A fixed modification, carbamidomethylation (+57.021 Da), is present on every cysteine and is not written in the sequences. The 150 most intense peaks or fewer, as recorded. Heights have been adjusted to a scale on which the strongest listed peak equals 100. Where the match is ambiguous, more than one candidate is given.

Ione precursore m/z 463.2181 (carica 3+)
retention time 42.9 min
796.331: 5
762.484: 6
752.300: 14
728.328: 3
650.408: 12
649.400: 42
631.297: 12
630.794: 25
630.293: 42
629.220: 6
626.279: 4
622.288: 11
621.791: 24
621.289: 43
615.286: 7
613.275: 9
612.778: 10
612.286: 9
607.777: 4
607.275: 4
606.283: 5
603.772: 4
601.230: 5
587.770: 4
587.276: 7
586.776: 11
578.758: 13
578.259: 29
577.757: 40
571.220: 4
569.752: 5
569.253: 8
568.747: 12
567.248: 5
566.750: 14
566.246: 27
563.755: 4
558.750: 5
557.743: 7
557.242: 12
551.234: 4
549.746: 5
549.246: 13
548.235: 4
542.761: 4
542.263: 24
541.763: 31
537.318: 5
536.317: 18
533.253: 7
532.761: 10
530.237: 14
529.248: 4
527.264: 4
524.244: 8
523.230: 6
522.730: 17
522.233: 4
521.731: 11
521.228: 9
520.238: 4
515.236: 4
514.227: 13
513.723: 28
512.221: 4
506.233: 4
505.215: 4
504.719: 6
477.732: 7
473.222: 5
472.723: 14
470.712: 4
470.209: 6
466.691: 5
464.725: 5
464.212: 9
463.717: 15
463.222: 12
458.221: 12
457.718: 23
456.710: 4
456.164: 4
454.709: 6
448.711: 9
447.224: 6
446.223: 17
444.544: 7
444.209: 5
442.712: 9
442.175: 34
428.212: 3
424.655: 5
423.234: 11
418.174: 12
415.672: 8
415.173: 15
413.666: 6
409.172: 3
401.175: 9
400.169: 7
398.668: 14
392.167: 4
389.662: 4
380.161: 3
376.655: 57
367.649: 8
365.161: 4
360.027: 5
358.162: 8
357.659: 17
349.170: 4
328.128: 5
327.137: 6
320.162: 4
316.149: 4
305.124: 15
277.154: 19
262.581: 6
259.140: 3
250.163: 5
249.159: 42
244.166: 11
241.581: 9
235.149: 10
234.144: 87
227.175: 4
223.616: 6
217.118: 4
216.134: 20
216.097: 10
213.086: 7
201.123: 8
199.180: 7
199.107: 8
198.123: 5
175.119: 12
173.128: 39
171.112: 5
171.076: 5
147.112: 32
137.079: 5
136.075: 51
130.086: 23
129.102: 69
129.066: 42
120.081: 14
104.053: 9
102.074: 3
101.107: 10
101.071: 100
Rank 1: no reliable match

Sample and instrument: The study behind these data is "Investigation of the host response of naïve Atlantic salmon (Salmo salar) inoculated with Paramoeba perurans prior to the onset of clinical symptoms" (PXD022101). Origin (species): Salmo salar. Experimental condition: material: blood serum. The enzyme used for digestion was trypsin. The peptide ions were fragmented by HCD; the mass spectrometer was Q Exactive.